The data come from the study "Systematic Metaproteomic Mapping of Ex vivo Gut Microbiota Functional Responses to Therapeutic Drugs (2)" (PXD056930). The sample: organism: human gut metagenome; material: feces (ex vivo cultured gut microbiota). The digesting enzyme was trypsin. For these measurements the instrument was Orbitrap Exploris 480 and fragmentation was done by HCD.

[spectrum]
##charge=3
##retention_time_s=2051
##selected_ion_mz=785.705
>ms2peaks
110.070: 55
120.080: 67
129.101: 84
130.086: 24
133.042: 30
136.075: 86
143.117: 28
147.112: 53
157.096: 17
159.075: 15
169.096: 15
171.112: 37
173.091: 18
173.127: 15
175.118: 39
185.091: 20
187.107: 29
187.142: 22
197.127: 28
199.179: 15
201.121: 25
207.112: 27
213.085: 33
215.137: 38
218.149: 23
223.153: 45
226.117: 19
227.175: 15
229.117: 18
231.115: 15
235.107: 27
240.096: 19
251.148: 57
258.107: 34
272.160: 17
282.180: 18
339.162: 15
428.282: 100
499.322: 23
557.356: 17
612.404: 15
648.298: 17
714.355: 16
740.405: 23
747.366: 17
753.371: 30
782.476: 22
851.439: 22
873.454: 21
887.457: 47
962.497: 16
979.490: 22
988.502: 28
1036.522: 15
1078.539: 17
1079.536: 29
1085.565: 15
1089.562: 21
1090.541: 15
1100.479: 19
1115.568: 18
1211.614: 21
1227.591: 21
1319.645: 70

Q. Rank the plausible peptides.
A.
- YAGQDIVSNASC[Carbamidomethyl]TTN[Deamidated]C[Carbamidomethyl]LAPLAK [0.99]

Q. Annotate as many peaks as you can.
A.
* 129.101 = y1-H2O
* 130.086 = y1-NH3
* 133.042 = Imm-C(cam)
* 136.075 = Imm-Y
* 147.112 = y1
* 201.121 = y2-NH3
* 207.112 = a2
* 218.149 = y2
* 235.107 = b2
* 282.180 = internal LAP
* 428.282 = y4
* 499.322 = y5
* 612.404 = y6
* 648.298 = b6
* 747.366 = b7
* 887.457 = y8
* 988.502 = y9
* 1089.562 = y10